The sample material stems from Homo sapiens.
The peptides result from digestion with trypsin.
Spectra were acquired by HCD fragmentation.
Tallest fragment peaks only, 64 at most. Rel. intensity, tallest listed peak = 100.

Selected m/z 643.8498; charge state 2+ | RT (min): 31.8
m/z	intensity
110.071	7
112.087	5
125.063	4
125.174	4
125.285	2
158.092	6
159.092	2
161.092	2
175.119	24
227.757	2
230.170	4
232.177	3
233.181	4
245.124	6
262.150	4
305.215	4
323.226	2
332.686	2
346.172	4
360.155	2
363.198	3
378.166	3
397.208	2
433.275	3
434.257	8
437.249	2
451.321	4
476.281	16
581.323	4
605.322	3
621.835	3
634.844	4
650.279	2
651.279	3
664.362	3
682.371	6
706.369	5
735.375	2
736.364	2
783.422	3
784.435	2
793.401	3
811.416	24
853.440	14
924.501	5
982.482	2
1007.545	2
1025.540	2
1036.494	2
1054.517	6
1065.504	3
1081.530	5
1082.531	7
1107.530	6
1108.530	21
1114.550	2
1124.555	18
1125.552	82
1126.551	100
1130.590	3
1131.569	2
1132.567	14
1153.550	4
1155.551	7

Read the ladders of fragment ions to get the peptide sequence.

The precursor at m/z 643.8498, charge 2+, has a neutral mass of 1285.685 Da.

y ions, from the C-terminus, starting at water plus a proton (19.018):
y1 175.119: +156.101 = R
y2 262.150: +87.031 = S
y3 363.198: +101.048 = T
y4 476.281: +113.083 = L/I
y5 605.322: +129.041 = E
y6 706.369: +101.047 = T
y7 853.440: +147.071 = F
Last y ion to whole peptide (MH+): 433.25 = E with the terminal +304.21

b ladder as read from the N-terminus, with a proton (1.007) as the base:
b1 434.257: +433.250 = E with the terminal +304.21
b2 581.323: +147.066 = F
b3 682.371: +101.048 = T
b4 811.416: +129.045 = E
b5 924.501: +113.085 = L/I
b6 1025.540: +101.039 = T
MH+ minus water minus the last b ion: 243.14 = maybe R + S; order not shown

The matched sequence, (+304.21)-EFTEITSR, has a theoretical mass of 1285.684 Da. The masses do not tell L from I, so that choice is not read from the ladders.

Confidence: very strong
Labelled peaks:
ion	m/z
y1+	175.119
y2+	262.150
y3+	363.198
y4+	476.281
y5+	605.322
y6+	706.369
y7+	853.440
b1+	434.257
b2+	581.323
b3+	682.371
b4+	811.416
b5+	924.501
b6+	1025.540
y1-NH3+	158.092
y2-NH3+	245.124
y3-NH3+	346.172
b3-H2O+	664.362
b4-H2O+	793.401
b6-H2O+	1007.545
a4+	783.422
precursor-H2O++	634.844
int(FTE-H2O)	360.155
int(FTE)	378.166
imm. R-NH3	112.087
intact tag	305.215